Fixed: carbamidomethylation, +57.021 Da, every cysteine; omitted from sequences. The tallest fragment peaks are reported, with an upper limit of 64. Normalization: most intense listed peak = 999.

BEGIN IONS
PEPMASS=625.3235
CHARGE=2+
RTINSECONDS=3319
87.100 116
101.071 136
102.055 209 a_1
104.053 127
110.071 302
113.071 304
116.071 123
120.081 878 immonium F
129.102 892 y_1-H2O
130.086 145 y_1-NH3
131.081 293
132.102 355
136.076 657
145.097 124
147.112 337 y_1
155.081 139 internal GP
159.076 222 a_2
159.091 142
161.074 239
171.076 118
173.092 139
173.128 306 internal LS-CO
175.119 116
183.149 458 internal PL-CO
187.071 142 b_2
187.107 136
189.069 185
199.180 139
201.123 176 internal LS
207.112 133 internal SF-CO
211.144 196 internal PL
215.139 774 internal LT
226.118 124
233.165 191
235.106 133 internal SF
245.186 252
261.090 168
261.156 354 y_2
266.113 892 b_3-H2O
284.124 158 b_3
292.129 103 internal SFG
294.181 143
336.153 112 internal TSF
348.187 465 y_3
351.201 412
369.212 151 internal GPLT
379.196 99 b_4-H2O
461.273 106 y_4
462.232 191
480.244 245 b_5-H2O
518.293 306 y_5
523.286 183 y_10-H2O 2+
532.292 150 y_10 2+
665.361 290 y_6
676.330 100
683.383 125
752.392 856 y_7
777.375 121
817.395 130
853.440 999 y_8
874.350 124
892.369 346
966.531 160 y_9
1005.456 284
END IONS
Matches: {"EGPLTSFGLSNK": "very strong"}
PTMs: none; Precursor mass error: -2.1 ppm; Cleavages seen: 10 of 11; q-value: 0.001; Protein match: Apolipoprotein B-100 (APOB, P04114); Organism: Homo sapiens; Peptide ends: one end was not made by the enzyme; Stretches of unproven order: E1-G2

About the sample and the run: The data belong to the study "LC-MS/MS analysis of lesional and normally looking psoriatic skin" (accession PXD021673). organism=Homo sapiens. Sample details: material: healthy skin; clinical group: healthy volunteer. Proteins were proteolysed with trypsin. Instrument = Q Exactive; fragmentation = HCD.